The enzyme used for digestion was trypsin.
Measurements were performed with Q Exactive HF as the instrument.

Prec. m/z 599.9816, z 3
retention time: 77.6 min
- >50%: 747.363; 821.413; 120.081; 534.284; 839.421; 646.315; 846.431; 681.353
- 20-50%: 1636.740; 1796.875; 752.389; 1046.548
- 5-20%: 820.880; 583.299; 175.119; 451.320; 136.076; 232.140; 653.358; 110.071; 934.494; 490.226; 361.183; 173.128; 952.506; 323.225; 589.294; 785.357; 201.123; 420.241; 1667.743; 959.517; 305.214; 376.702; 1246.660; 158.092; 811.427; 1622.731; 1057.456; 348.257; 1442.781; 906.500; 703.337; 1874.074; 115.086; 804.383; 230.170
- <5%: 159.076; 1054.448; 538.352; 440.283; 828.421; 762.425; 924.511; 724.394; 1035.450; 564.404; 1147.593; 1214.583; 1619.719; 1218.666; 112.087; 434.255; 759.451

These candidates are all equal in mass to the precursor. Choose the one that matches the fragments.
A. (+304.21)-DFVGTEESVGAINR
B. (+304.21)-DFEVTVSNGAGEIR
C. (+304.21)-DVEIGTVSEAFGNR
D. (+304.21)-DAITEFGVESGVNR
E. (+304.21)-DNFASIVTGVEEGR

E - (+304.21)-DNFASIVTGVEEGR.

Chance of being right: 0.99
Ion assignments: 747.363 y_7 | 821.413 b_5-H2O | 120.081 imm. F | 534.284 b_2 | 839.421 b_5 | 646.315 y_6 | 846.431 y_8 | 681.353 b_3 | 752.389 b_4 | 1046.548 y_10 | 175.119 y_1 | 232.140 y_2 | 653.358 a_3 | 934.494 b_6-H2O | 490.226 y_4 | 361.183 y_3 | 173.128 int SI-CO | 952.506 b_6 | 589.294 y_5 | 201.123 int SI | 420.241 b_1 | 959.517 y_9 | 305.214 cleaved tag | 158.092 y_1-NH3 | 811.427 a_5 | 159.076 int AS | 828.421 y_8-H2O | 924.511 a_6 | 724.394 a_4 | 112.087 imm. R-NH3